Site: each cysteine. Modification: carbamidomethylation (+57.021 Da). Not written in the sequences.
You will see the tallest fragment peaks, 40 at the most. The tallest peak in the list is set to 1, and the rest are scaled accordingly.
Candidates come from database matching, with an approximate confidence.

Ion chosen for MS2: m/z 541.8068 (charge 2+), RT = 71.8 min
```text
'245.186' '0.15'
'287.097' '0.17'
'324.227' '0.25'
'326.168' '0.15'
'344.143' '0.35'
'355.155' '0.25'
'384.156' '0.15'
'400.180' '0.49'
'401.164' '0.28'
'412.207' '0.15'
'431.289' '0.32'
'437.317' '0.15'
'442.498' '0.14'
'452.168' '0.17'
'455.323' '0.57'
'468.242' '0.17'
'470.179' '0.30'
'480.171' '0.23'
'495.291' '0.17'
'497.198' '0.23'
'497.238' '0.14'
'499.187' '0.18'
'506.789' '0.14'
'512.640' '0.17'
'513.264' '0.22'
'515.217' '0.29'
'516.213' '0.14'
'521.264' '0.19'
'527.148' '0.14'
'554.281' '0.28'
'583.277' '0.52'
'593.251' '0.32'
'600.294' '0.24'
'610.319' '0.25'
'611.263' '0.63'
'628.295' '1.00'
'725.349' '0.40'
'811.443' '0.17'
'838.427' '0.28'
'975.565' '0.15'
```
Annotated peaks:
245.186  y2+
287.097  int. DGN
324.227  int. IPL
344.143  b3+
400.180  int. LDGN
401.164  b4+
455.323  y4+
497.198  b5-H2O+
515.217  b5+
611.263  b6-NH3+
628.295  b6+
725.349  b7+
838.427  b8+
Proposed peptides:
1. DLDGNIPLLL - 99%
Modifications: none; Formula: C49H83N11O16; Theoretical neutral mass: 1081.6019 Da; Backbone bonds with an ion: 6 of 9; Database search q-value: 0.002; Protein's organism: Homo sapiens; Neutral mass: 1081.599 Da; Peptide ends: one end was not made by the enzyme; Order taken from the database: D1-D3

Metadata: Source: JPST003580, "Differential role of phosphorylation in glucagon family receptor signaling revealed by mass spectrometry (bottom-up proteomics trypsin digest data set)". The biological source of the sample is Homo sapiens. Experimental condition: strain: FreeStyle 293-F; material: cells; treatment: vehicle (DMSO); time: 10 min. Peptides were produced with trypsin as the protease.